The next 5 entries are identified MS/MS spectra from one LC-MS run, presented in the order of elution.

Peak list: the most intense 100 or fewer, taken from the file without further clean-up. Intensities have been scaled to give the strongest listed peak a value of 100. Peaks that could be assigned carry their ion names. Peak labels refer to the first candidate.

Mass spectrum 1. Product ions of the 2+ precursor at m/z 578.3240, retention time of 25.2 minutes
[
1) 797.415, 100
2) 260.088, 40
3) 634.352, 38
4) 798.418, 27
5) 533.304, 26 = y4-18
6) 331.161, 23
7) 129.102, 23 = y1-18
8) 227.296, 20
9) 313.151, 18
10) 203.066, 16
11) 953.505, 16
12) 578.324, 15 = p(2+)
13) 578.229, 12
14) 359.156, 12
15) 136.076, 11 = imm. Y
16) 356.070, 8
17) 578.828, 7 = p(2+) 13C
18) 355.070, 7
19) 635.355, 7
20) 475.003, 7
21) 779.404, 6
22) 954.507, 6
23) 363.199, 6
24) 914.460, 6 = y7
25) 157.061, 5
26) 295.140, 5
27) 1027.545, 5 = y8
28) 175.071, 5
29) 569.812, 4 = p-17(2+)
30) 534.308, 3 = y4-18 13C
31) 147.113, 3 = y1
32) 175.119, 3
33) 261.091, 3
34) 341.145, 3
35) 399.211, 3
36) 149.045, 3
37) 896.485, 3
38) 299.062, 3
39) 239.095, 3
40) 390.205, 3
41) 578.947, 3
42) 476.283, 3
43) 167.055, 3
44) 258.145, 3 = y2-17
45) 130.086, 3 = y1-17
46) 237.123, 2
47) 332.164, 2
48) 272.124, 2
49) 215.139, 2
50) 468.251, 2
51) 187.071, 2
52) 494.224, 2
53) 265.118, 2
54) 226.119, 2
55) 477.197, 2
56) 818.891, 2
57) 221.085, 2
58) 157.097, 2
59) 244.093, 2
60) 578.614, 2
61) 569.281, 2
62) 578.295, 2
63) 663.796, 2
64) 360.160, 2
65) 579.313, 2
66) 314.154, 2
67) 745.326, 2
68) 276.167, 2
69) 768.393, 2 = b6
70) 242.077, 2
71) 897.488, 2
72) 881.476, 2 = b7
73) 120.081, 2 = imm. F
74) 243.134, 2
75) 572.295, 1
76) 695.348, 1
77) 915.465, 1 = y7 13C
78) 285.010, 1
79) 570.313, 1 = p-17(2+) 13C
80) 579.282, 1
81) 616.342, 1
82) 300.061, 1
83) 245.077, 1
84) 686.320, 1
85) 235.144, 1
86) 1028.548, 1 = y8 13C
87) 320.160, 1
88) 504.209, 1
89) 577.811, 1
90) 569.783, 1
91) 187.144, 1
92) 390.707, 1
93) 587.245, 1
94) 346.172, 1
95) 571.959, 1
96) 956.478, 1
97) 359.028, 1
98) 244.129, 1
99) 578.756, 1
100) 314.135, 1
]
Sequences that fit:
* KLESFYIQK	high, 90%

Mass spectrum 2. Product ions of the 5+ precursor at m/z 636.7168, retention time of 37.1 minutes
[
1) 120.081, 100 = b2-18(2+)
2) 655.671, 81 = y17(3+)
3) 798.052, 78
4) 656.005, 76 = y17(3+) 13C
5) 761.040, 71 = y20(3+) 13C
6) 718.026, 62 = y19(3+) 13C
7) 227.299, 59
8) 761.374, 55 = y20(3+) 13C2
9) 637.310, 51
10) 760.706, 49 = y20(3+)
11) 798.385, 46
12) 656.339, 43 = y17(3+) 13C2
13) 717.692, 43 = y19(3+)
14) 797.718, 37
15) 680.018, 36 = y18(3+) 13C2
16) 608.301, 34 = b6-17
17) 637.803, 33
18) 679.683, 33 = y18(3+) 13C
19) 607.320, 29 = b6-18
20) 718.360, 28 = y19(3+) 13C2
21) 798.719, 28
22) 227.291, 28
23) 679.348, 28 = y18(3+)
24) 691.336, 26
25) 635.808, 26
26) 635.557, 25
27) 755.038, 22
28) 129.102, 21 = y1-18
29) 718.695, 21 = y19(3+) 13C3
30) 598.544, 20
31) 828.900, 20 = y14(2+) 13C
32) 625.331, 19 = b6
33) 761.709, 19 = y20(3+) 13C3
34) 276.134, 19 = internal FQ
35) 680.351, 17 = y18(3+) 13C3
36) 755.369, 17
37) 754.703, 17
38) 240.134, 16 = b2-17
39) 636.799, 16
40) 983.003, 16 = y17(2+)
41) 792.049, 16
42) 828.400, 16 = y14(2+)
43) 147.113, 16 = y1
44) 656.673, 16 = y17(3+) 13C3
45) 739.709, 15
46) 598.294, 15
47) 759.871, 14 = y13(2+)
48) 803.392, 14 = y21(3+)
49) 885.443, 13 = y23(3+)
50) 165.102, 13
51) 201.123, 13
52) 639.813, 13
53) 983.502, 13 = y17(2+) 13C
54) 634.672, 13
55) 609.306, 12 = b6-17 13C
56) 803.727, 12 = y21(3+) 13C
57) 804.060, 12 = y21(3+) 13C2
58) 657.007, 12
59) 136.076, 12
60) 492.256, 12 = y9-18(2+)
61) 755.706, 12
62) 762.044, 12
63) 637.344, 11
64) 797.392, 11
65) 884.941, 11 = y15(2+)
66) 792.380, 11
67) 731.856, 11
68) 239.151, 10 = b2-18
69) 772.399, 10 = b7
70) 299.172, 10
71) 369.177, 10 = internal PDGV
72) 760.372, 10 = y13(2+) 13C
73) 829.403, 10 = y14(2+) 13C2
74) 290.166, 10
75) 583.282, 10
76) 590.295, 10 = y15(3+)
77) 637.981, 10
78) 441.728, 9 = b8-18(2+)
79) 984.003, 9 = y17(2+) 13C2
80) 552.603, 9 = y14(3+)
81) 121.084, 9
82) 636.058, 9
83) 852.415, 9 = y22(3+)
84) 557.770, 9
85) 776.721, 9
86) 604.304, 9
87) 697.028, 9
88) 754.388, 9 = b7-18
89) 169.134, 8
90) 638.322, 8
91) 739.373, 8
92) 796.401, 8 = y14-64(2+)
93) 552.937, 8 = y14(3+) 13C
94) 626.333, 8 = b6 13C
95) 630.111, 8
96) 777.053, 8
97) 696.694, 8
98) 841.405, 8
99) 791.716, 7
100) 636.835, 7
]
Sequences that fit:
* QKPDGVFQEDAPVIHQEM[+15.9949]IGGLRNNNEK	high, 90%

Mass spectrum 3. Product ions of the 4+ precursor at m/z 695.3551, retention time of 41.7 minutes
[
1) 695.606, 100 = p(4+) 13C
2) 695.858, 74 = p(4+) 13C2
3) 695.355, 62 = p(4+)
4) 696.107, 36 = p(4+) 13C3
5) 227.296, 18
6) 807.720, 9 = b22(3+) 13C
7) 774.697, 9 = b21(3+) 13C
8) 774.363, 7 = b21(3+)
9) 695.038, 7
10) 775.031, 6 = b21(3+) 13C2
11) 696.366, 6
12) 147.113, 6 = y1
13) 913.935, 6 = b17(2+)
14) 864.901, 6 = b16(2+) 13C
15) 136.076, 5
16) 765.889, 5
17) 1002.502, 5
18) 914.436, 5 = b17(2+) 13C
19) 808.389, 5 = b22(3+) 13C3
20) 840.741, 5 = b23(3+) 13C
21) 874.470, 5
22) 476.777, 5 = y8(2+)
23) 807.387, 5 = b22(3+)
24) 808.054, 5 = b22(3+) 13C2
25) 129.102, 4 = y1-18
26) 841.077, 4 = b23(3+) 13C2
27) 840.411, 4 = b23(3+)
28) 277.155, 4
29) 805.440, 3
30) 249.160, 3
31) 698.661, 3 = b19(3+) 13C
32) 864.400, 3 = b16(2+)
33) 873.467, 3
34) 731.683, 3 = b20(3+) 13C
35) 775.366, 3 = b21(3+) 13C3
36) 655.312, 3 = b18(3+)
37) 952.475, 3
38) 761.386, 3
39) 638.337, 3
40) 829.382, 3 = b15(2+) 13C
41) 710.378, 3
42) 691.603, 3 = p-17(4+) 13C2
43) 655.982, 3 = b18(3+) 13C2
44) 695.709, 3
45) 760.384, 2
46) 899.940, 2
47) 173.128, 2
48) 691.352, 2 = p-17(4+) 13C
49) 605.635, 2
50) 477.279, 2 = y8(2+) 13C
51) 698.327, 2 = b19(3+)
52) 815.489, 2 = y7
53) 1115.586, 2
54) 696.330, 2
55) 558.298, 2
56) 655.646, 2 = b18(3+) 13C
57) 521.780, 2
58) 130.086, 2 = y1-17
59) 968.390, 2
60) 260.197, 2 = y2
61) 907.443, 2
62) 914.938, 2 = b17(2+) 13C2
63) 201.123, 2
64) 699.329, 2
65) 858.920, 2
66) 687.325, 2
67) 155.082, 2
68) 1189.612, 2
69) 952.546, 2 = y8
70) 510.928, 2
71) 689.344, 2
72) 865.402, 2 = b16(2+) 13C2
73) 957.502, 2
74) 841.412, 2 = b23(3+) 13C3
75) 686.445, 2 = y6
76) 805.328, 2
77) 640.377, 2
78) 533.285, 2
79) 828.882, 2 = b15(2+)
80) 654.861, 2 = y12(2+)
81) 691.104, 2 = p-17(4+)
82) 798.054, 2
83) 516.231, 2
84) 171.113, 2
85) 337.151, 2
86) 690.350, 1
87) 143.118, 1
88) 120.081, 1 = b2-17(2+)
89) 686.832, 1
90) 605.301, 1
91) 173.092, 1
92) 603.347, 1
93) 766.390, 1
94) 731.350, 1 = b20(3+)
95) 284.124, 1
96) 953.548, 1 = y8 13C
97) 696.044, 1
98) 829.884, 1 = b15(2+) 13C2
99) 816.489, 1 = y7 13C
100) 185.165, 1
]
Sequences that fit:
* VRVGDRNTEQEEGGEAVHEVEVVIK	very high, 99%
Probable second peptide in the scan: AEDSLLAAEEAAAK/2 at m/z 694.85, with 516.231 = b5, 689.344 = y7, 760.384 = y8, 873.467 = y9

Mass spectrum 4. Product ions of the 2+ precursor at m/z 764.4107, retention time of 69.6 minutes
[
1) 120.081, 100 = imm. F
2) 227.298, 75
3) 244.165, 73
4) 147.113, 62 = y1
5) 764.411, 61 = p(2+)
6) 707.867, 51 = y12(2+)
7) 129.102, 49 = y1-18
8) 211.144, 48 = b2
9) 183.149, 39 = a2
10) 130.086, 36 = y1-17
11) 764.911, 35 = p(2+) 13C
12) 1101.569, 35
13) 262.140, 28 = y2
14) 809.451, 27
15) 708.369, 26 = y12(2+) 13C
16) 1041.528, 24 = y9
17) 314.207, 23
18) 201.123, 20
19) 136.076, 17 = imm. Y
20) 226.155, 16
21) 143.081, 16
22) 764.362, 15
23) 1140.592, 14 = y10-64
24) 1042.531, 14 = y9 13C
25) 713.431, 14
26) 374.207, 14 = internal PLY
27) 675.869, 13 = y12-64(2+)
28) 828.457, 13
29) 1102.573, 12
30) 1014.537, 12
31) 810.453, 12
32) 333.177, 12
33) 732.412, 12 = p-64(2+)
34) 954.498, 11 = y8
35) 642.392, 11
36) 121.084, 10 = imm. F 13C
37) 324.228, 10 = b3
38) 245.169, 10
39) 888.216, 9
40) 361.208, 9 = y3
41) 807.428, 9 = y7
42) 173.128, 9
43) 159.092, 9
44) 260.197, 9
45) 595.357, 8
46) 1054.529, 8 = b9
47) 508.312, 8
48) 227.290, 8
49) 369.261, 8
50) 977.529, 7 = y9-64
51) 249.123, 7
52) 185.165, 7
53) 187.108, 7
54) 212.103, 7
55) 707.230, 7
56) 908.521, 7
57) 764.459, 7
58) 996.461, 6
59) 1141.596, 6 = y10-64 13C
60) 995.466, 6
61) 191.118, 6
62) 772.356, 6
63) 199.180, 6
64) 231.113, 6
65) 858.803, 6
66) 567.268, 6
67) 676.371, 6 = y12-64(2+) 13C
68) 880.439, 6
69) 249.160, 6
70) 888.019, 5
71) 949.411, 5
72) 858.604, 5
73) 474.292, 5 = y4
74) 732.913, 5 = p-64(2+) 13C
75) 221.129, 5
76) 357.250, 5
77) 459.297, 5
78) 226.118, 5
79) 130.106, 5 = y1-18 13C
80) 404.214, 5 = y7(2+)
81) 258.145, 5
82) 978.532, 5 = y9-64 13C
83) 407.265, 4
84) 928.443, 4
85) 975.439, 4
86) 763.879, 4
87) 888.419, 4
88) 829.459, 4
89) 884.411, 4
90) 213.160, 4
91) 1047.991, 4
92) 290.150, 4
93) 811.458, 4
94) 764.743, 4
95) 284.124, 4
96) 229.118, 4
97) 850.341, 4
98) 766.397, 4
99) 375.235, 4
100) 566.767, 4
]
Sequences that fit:
* IPLYSFSM[+15.9949]VLVDK	very high, 99%

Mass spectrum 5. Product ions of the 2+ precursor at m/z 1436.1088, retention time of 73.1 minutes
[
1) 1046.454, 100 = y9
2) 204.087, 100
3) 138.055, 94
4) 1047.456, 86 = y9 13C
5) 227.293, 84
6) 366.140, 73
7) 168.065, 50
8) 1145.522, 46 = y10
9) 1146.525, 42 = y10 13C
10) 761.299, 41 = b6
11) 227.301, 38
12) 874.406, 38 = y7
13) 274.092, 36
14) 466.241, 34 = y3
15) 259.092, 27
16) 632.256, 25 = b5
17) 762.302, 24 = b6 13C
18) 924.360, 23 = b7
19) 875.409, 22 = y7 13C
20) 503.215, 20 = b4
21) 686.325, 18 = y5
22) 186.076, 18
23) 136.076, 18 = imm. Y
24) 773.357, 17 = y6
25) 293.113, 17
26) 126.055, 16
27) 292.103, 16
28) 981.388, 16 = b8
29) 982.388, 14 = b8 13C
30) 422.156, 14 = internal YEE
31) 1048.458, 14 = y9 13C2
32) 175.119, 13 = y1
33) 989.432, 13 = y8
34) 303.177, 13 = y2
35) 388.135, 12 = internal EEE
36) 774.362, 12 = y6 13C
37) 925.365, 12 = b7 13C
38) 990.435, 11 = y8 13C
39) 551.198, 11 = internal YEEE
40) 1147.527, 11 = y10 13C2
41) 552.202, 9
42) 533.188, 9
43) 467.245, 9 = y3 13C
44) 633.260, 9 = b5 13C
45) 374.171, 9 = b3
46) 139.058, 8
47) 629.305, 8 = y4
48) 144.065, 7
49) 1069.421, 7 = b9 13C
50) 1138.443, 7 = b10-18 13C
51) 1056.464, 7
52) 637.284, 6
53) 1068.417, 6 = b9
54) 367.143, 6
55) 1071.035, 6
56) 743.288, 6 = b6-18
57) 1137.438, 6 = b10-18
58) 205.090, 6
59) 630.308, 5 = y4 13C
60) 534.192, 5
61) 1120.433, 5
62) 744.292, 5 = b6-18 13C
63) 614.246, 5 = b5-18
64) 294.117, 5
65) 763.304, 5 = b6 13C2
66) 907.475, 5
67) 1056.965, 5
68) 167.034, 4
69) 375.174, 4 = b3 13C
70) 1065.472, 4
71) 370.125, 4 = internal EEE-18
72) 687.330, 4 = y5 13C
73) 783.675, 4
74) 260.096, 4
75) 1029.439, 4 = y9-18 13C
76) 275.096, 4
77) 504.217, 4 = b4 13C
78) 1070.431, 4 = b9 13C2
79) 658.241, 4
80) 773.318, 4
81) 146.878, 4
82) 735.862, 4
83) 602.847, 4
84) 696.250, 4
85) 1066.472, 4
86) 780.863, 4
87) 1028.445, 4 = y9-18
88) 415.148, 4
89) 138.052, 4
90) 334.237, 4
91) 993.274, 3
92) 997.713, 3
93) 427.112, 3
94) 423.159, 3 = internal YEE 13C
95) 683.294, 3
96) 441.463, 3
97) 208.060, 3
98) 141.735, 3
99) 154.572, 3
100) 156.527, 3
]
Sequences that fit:
* [-17.0265]-QVYEEEYGSSLEDDVVGDTSGYYQR	very high, 99%

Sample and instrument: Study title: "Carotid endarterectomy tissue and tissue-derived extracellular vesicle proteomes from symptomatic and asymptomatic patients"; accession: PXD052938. The sample was prepared from Homo sapiens. Proteins were subjected to digestion with trypsin. The fragmentation method was HCD, and the measurements were made on Orbitrap Exploris 480.